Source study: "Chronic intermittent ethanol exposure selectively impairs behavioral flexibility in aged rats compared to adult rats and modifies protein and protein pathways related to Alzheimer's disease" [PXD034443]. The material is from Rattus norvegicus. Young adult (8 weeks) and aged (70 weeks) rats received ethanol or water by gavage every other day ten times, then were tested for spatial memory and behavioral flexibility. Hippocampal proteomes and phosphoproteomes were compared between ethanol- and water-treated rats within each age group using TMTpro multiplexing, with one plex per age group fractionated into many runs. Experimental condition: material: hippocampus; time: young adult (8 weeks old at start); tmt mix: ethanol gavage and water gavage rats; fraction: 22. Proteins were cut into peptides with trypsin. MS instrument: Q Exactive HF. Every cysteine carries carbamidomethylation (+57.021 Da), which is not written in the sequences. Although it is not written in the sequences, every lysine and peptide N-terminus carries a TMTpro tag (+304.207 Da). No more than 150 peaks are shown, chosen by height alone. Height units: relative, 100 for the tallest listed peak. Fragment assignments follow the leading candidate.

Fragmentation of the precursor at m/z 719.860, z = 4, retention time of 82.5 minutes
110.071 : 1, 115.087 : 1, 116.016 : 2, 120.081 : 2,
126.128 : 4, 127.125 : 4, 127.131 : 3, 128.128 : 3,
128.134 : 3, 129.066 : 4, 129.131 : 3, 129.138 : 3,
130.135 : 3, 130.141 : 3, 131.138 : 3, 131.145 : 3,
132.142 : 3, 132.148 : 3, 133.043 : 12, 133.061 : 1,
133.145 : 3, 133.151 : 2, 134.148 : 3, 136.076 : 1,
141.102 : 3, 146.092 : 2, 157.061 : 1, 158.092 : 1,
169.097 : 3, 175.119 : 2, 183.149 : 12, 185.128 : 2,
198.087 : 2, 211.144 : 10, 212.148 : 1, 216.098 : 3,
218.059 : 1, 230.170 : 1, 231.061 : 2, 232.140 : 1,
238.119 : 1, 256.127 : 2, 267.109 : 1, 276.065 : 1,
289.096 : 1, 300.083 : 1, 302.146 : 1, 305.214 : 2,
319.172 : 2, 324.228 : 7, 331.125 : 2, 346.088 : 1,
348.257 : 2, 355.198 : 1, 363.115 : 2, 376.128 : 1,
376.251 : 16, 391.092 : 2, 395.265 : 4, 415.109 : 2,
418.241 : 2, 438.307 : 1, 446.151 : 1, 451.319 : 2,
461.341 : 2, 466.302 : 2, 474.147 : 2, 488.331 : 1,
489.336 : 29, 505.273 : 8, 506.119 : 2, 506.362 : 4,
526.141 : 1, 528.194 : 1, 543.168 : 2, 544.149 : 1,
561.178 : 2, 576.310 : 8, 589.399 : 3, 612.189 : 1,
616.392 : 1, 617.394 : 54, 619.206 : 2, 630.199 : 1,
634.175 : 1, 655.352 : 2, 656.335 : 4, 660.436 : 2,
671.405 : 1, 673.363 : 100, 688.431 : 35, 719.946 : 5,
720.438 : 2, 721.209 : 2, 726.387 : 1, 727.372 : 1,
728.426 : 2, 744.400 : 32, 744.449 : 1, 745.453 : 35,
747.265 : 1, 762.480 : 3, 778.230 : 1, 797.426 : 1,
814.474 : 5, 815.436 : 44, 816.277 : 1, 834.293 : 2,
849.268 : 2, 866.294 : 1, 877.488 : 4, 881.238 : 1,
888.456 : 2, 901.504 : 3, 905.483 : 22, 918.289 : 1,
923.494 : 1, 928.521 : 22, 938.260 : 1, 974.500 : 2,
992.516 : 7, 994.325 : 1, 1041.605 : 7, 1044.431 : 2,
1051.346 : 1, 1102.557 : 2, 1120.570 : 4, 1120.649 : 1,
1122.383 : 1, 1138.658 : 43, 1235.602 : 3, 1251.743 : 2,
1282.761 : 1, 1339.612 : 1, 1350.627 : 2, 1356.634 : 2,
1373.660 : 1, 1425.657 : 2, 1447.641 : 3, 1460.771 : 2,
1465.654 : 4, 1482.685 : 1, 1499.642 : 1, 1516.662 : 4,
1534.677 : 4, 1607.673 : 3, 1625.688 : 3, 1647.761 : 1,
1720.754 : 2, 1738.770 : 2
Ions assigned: y1 +R (175.119); y2 +G (232.140); y3 +S (319.172); y4 +V (418.241); y5 +S (505.273); y6 +A (576.310); y7 +P (673.363); y8 +A (744.400); y9 +A (815.436); y10 +L (928.521); y11 +L (1041.605); y12 +P (1138.658); y13 +L (1251.743); b1 +A (376.251); b2 +I (489.336); b3 +Q (617.394); b4 +A (688.431); b5 +G (745.453); b6 +C (905.483); b7 +S (992.516); b8 +Q (1120.570); b9 +D (1235.602); b10 +D (1350.627); b11 +D (1465.654); b12 +C (1625.688); b13 +L (1738.770); y1-NH3 (158.092); y3-NH3 (302.146); y7-H2O (655.352); y7-NH3 (656.335); y8-H2O (726.387); y8-NH3 (727.372); y9-H2O (797.426); y12-H2O (1120.649); b4-NH3 (671.405); b5-NH3 (728.426); b6-NH3 (888.456); b7-H2O (974.500); b8-H2O (1102.557); b11-H2O (1447.641); b12-H2O (1607.673); b13-H2O (1720.754); a1 (348.257); a2 (461.341); a3 (589.399); a4 (660.436); a6 (877.488); int(AG) (129.066); int(AP-CO) (141.102); int(AP) (169.097); int(LP-CO) (183.149); int(LA) (185.128); int(SQ-H2O) (198.087); int(LP) (211.144); int(SQ) (216.098); int(GC) (218.059); int(DD) (231.061); int(PAS-H2O) (238.119); int(PAS) (256.127); int(DC) (276.065); int(AGC) (289.096); int(LPL) (324.228); int(SQD) (331.125); int(DDD) (346.088); int(PASV) (355.198); int(CSQ) (376.128); int(DDC) (391.092); int(PLLA) (395.265); int(SQDD) (446.151); int(PLLAA) (466.302); int(QDDD) (474.147); int(DDDC) (506.119); immonium C(cam) (133.043); cleaved tag (305.214); reporter (126.128); reporter (127.125); reporter (127.131); reporter (128.128); reporter (128.134); reporter (129.131); reporter (129.138); reporter (130.135); reporter (130.141); reporter (131.138); reporter (131.145); reporter (132.142); reporter (132.148); reporter (133.145); reporter (133.151); reporter (134.148); int(LP) M+1 (212.148)
Shortlist: {"AIQAGCSQDDDCLPLLAAPASVSGR": "99%"}
PTMs: only the fixed ones; Backbone bonds with an ion: 24 of 24; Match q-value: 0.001; Neutral mass: 2875.411 Da; Stretches of unproven order: none